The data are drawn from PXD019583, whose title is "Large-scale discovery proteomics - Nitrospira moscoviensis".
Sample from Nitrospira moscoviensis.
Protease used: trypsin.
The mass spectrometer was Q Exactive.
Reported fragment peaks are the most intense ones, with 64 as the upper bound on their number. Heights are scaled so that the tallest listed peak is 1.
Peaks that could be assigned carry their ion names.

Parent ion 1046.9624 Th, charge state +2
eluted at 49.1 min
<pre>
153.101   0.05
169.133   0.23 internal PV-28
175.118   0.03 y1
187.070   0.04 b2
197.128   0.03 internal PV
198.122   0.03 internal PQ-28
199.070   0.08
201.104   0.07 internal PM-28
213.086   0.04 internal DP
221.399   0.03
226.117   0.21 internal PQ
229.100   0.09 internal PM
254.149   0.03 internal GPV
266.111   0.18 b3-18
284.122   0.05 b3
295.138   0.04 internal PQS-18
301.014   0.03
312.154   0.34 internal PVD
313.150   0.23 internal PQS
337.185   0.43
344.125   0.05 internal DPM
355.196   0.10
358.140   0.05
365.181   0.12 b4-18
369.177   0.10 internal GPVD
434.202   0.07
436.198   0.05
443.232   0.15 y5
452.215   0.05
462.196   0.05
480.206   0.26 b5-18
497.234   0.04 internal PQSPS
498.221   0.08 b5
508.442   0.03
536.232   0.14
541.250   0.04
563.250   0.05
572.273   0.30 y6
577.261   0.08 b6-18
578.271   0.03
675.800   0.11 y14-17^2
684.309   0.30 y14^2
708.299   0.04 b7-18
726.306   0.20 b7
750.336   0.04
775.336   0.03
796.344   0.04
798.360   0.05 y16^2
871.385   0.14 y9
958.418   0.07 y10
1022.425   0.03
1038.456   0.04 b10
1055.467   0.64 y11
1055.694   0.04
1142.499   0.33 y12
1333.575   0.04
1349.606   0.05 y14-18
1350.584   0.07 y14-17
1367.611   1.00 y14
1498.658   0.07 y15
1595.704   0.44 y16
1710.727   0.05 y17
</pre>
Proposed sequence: EGPVDPMPQSPSPSDEGGGPR
Confidence in the match: firm, 99%
Runners-up: none
Mods: none | Molecular formula: C86H133N25O34S | Monoisotopic mass: 2091.9167 Da | Cleavages seen: 13 of 20 | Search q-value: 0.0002 | From protein: Prokaryotic ubiquitin-like protein UBact (ubact, A0A0K2G9F6) | Location: 13-33 | Species: Nitrospira moscoviensis | Order taken from the database: E1-G2, P8-Q9, P13-D15, G17-P20